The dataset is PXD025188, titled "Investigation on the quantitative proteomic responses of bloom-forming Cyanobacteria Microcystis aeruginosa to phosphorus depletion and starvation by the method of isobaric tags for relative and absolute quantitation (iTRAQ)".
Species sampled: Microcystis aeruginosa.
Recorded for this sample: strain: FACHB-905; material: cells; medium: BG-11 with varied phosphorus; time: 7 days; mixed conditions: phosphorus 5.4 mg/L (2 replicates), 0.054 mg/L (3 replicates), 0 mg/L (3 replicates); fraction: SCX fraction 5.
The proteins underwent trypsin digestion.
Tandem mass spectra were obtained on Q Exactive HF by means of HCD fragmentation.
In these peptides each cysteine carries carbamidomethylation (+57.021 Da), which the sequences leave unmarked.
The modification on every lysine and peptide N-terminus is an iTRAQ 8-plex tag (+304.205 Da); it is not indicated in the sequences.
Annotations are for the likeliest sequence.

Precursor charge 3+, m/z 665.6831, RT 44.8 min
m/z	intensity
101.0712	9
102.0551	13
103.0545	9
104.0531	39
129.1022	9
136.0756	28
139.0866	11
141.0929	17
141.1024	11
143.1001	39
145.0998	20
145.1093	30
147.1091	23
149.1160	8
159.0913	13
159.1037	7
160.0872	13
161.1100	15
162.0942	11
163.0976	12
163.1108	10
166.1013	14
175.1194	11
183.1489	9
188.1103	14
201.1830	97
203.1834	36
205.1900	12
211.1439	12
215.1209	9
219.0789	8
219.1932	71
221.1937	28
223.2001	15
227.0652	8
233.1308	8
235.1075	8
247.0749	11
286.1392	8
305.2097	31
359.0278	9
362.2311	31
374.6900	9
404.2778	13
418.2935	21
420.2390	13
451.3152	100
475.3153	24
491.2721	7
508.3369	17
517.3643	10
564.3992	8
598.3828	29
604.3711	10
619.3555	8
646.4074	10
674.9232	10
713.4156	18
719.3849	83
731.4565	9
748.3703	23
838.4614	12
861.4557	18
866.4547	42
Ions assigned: 451.3152 y1+ +K | 598.3828 y2+ +F | 713.4156 y3+ +D | 362.2311 b1+ +G | 475.3153 b2+ +I | 719.3849 b4+ +ED | 866.4547 b5+ +F | 838.4614 a5+ | 286.1392 internal LGD | 102.0551 imm E | 104.0531 imm M | 305.2097 intact tag
Peptide: GIEDFLGDMDFK [very strong]
Elemental formula: C76[13C]14H139N19[15N]2O27S; Theoretical neutral mass: 1994.0280 Da; Explained intensity: 33%; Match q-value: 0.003; Termini: one end was not made by the enzyme; Order taken from the database: E3-D4, L6-M9